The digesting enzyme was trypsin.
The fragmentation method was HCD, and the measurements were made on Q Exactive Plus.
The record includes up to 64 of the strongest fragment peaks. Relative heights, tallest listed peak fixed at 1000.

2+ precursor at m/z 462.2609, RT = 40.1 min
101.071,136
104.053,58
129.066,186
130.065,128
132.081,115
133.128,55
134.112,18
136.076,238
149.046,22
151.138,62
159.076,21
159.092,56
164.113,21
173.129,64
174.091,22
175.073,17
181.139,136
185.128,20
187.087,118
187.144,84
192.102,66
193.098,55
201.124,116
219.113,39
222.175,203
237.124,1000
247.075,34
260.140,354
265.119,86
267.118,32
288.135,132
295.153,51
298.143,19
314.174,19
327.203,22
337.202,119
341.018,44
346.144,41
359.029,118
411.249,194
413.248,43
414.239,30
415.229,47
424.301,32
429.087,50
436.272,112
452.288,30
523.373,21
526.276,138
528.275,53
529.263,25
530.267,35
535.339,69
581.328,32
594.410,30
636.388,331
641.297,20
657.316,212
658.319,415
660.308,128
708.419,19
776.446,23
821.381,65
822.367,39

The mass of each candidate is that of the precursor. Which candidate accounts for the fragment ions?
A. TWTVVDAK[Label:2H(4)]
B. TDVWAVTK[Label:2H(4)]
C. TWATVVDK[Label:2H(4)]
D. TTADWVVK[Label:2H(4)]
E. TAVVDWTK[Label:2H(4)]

Selected: A, TWTVVDAK[Label:2H(4)]. A count of matched b and y ions gives 7 for A, 1 for B, 3 for C, 1 for D and 1 for E.

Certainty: 99%
Fragment assignments:
  133.13 y1-H2O
  134.11 y1-NH3
  151.14 y1
  159.09 immonium W
  222.18 y2
  260.14 a2
  288.14 b2
  314.17 VVD internal
  337.20 y3
  436.27 y4
  535.34 y5
  636.39 y6